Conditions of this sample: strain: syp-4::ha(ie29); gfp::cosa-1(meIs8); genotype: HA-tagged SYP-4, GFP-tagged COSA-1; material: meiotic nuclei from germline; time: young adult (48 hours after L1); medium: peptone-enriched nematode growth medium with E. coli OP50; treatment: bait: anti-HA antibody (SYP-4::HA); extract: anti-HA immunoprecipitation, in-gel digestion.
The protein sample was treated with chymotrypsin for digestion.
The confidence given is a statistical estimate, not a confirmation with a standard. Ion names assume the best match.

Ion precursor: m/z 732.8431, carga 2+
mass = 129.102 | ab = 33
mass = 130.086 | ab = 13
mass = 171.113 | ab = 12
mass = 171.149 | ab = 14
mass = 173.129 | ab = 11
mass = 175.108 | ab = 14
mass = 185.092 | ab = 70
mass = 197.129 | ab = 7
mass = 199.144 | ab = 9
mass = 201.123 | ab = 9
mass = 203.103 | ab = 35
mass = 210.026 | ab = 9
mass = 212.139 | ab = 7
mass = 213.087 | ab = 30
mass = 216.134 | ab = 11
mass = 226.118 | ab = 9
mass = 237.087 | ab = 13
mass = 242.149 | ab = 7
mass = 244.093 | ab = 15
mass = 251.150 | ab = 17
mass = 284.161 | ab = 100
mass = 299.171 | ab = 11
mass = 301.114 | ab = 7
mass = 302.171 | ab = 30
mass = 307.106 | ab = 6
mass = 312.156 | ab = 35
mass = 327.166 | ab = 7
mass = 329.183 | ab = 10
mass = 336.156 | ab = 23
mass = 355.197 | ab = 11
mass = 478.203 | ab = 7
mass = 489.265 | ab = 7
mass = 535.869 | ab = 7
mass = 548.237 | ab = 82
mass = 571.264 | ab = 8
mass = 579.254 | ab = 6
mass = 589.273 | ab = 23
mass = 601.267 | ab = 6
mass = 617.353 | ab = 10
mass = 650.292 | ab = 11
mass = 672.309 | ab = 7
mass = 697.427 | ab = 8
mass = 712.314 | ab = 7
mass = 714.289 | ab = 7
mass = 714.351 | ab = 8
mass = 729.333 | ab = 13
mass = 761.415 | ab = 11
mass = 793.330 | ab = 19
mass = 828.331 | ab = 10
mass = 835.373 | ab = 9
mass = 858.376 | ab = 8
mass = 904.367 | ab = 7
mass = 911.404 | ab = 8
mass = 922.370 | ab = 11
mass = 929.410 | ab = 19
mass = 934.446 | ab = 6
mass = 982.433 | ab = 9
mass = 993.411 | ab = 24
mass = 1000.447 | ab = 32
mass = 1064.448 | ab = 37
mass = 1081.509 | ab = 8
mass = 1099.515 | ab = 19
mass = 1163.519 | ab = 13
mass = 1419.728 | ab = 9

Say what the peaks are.
a2 175.108, b2-H2O 185.092, b2 203.103, int(VAA) 242.149, b3-H2O 284.161, b3 302.171, y5-H2O 571.264, y5 589.273, y6-CH4SO 672.309, y7-CH4SO 729.333, y7 793.330, y8-CH4SO 858.376, y8-H2O 904.367, y8 922.370, y9-CH4SO 929.410, y9 993.411, y10-CH4SO 1000.447, y10 1064.448, y11-CH4SO 1099.515, y11 1163.519

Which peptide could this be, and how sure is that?
1. TTVVAAEGM[+15.9949]HTGQF (secure)

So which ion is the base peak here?
m/z 284.161 is b3-H2O: the first 3 residues (TTV), charge 1+ after loss of water.